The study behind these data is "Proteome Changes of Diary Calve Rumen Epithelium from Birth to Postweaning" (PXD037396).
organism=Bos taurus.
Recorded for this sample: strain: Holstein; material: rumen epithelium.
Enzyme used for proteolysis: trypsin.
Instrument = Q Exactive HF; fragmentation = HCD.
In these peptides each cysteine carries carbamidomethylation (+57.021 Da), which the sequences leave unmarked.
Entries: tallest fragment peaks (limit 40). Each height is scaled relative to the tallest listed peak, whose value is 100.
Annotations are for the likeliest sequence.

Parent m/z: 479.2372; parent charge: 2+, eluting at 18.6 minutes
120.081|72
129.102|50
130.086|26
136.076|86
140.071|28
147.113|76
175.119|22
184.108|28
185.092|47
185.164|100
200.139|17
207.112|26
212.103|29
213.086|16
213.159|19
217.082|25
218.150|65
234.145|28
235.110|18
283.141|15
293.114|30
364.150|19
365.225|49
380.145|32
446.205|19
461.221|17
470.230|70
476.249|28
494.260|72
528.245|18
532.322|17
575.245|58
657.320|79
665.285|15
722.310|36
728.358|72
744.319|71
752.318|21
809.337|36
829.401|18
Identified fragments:
Imm-F: 120.08
y1-H2O: 129.10
y1-NH3: 130.09
Imm-Y: 136.08
y1: 147.11
y2-H2O: 200.14
b2-H2O: 212.10
b2-NH3: 213.09
y2: 218.15
b3-H2O: 283.14
internal YE: 293.11
internal AYE: 364.15
y3: 365.23
b4-H2O: 446.21
p-H2O²⁺: 470.23
y4-H2O: 476.25
y4: 494.26
b5-H2O: 575.25
y5: 657.32
b6-H2O: 722.31
y6: 728.36
y7: 829.40
Best hit: QTAYEFAK [0.99]
Modified residues: none | Intensity explained: 64% | Bonds covered: 7 of 7 | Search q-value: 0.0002 | Observed mass: 956.460 Da